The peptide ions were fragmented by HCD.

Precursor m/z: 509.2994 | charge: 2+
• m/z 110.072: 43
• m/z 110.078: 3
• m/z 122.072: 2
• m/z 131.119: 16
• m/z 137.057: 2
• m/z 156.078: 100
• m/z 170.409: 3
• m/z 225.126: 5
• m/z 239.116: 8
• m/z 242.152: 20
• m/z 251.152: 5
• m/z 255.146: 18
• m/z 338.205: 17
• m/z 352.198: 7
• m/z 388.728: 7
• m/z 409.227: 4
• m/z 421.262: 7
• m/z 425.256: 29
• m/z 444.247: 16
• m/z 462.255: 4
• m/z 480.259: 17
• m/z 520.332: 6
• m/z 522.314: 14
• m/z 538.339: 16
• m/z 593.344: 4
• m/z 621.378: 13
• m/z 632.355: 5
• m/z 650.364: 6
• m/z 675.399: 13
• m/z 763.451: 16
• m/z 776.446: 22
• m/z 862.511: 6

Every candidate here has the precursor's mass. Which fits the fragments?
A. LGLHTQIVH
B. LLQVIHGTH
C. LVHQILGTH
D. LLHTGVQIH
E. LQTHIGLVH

E, peptide LQTHIGLVH.

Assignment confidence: 0.99
What each peak is: y1 156.08; immonium H 110.07; y4 425.26; y7 776.45; b2 242.15; y2 255.15; b4 480.26; y6^2 338.21; b7 763.45; y8-NH3^2 444.25; y5 538.34; y6 675.40; internal TH 239.12; y7^2 388.73; internal THI 352.20; internal HIGL 421.26; b8 862.51; b6 650.36; internal HI 251.15; b2-NH3 225.13; b6-H2O 632.36; b5 593.34; b4-H2O 462.26